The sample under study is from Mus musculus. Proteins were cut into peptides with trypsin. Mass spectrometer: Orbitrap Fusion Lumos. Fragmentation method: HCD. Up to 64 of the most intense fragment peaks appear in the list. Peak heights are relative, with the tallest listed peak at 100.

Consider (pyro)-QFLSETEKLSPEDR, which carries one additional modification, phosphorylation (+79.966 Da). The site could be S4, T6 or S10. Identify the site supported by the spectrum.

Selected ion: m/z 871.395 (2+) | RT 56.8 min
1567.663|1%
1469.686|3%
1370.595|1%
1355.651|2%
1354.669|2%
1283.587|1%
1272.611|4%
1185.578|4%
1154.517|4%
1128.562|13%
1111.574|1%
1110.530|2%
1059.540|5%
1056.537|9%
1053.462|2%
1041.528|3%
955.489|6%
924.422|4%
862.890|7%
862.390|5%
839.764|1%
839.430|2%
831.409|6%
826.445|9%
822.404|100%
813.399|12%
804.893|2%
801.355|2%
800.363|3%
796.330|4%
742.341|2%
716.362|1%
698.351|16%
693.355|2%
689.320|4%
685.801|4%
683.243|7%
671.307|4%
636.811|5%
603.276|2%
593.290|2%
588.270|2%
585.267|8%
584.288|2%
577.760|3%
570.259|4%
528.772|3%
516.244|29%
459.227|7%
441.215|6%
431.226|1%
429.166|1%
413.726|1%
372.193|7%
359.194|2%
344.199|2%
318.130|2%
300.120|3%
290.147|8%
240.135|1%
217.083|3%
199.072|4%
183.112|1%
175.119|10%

The residue carrying it is S10: (pyro)-QFLSETEKLS(ph)PEDR. Judged by y_5 at 683.243, y_7 at 924.422 and b_9 at 1059.540, the fit is to S10 and not to T6. ion(s): b_4 at 459.227, y_5 at 683.243 and b_9 at 1059.540 | fits: S10 | does not fit: S4.

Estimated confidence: 99%
Fragment annotation:
175.12  y_1 +R
290.15  y_2 +D
516.24  y_4 +PE
683.24  y_5 +S(ph)
796.33  y_6 +L
924.42  y_7 +K
1053.46  y_8 +E
1154.52  y_9 +T
577.76  y_9++
1370.60  y_11 +SE
685.80  y_11++
742.34  y_12++ +L
372.19  b_3 +(pyro)-QFL
459.23  b_4 +S
588.27  b_5 +E
689.32  b_6 +T
1059.54  b_9 +EKL
1567.66  b_13
585.27  y_5-H3PO4
698.35  y_6-H3PO4
826.45  y_7-H3PO4
413.73  y_7-H3PO4++
955.49  y_8-H3PO4
1056.54  y_9-H3PO4
528.77  y_9-H3PO4++
1185.58  y_10-H3PO4
593.29  y_10-H3PO4++
1272.61  y_11-H3PO4
636.81  y_11-H3PO4++
693.36  y_12-H3PO4++
441.22  b_4-H2O
570.26  b_5-H2O
671.31  b_6-H2O
1041.53  b_9-H2O
1128.56  b_10-H3PO4
1354.67  b_12-H3PO4
1469.69  b_13-H3PO4
344.20  a_3
822.40  precursor-H3PO4++
862.39  precursor-H2O++
199.07  int(SE-H2O)
217.08  int(SE)
300.12  int(SET-H2O)
318.13  int(SET)
359.19  int(TEK)
862.89  precursor-H2O++ isotope